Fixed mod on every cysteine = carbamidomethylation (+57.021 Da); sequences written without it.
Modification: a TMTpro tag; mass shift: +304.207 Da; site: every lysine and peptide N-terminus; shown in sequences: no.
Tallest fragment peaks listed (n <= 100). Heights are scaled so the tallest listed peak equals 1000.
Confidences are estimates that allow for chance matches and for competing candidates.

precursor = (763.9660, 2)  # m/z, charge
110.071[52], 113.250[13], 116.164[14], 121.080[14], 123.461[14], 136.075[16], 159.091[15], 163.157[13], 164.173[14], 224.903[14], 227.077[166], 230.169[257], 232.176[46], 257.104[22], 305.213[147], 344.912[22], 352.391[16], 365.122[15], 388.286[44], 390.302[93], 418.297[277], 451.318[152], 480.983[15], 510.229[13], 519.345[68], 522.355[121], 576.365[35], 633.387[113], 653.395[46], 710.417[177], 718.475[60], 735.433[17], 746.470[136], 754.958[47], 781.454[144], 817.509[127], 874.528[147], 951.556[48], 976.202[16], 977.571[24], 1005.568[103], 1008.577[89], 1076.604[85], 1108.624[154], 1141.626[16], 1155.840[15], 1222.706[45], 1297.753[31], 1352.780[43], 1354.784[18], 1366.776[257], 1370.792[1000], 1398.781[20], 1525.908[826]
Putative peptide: LTGGLAGMAK
P(correct): 99%
Modified residues: only the fixed ones
Molecular formula: C55[13C]14H121N13[15N]4O18S
Monoisotopic mass: 1525.9147 Da
Precursor error: +1.8 ppm
Precursor neutral mass: 1525.917 Da
Stretches of unproven order: none
Assignments: 305.213 cleaved tag, 390.302 a(1), 418.297 b(1), 451.318 y(1), 519.345 b(2), 522.355 y(2), 576.365 b(3), 633.387 b(4), 653.395 y(3), 710.417 y(4), 718.475 a(5), 746.470 b(5), 754.958 prec-H2O++, 781.454 y(5), 817.509 b(6), 874.528 b(7), 951.556 y(7), 977.571 a(8), 1005.568 b(8), 1008.577 y(8), 1076.604 b(9)

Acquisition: The peptides come from proteins digested with trypsin. Tandem mass spectra were obtained on Orbitrap Exploris 480. The peak lists were processed by MaxQuant, which moves fragments of known charge to their 1+ m/z.